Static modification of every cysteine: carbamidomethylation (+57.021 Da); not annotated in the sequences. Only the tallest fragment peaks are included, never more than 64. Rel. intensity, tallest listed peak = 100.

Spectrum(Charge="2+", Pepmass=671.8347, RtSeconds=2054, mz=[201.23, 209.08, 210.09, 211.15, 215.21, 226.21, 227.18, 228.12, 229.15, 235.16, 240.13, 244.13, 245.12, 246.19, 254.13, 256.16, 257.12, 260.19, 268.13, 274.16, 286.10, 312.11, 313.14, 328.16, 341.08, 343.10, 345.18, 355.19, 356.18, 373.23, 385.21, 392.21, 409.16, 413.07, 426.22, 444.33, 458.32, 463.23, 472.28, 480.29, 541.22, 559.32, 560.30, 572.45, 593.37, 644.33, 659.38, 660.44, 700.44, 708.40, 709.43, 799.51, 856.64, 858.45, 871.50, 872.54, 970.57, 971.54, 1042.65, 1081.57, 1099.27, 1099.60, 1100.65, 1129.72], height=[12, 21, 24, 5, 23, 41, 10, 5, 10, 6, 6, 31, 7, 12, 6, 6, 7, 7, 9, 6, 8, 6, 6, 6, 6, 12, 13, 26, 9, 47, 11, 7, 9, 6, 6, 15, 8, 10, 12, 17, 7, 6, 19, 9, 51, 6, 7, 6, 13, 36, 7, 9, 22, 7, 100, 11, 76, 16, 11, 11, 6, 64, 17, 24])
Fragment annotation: b(2)-H2O = 226.21, b(2) = 244.13, a(3) = 345.18, b(3)-H2O = 355.19, b(3) = 373.23, y(3)-NH3 = 392.21, y(3) = 409.16, a(4) = 444.33, y(4)-NH3 = 463.23, b(4) = 472.28, y(4) = 480.29, y(5) = 593.37, y(6) = 708.40, y(6)+i = 709.43, y(7) = 871.50, y(7)+i = 872.54, y(8) = 970.57, y(8)+i = 971.54, b(9) = 1081.57, y(9) = 1099.60, y(9)+i = 1100.65
Rank 1: DKEVYDIAFSR
Confidence in the match: almost certain
PTMs: none; Calculated monoisotopic mass: 1341.6565 Da; Precursor error: -1.2 ppm; Explained intensity: 59%; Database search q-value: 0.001; From protein: DDB1- and CUL4-associated factor 7 (DCAF7, P61962); Location: 174-184; Peptide ends: one end was not made by the enzyme; Stretches of unproven order: D1-K2, S10-R11

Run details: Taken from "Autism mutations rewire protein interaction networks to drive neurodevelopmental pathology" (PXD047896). The sample comes from Homo sapiens. Sample conditions: method: Orbitrap Fusion Lumos, label-free. Protein cleavage by trypsin. Fragmentation mode: HCD. The fragment scans are low resolution (about ±0.5 m/z).